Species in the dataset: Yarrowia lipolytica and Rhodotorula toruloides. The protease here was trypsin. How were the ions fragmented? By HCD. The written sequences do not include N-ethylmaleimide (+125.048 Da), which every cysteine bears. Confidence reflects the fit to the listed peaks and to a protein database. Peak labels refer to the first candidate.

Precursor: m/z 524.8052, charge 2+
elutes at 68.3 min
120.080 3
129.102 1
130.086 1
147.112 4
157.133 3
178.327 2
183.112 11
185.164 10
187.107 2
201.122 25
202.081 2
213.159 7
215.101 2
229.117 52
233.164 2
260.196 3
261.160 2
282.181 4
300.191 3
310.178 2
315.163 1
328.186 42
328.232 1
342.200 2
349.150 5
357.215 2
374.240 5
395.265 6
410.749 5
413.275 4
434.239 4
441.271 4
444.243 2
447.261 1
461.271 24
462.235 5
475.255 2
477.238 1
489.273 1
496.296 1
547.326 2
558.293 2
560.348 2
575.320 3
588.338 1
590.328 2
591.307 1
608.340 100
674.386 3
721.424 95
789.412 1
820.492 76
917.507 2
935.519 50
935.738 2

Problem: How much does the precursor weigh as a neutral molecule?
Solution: That works out to 1047.596 Da: (m/z − 1.00728) × 2.

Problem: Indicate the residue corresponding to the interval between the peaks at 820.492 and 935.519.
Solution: Gap: 115.027 | Match: aspartate (D) | Residue mass: 115.027

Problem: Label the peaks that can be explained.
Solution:
147.112	y1+
260.196	y2+
374.240	y3+
461.271	y4+
608.340	y5+
721.424	y6+
820.492	y7+
410.749	y7++
935.519	y8+
229.117	b2+
328.186	b3+
441.271	b4+
588.338	b5+
789.412	b7+
129.102	y1-H2O+
130.086	y1-NH3+
357.215	y3-NH3+
444.243	y4-NH3+
590.328	y5-H2O+
591.307	y5-NH3+
917.507	y8-H2O+
310.178	b3-H2O+
201.122	a2+
300.191	a3+
413.275	a4+
185.164	VL-CO internal
187.107	DV-CO internal
202.081	SN internal
213.159	VL internal
215.101	DV internal
233.164	LF-CO internal
261.160	LF internal
315.163	SNI internal
349.150	FSN internal
447.261	VLFS internal
462.235	LFSN internal
475.255	DVLF internal
120.080	immonium F

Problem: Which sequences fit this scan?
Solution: LDVLFSNIK
How sure: confident

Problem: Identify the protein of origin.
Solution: FACT complex subunit (Rt10032_c17g5811, A0A511KQK0, Rhodotorula toruloides), residues 727 to 735; the same sequence is also encoded elsewhere (other genes: 3).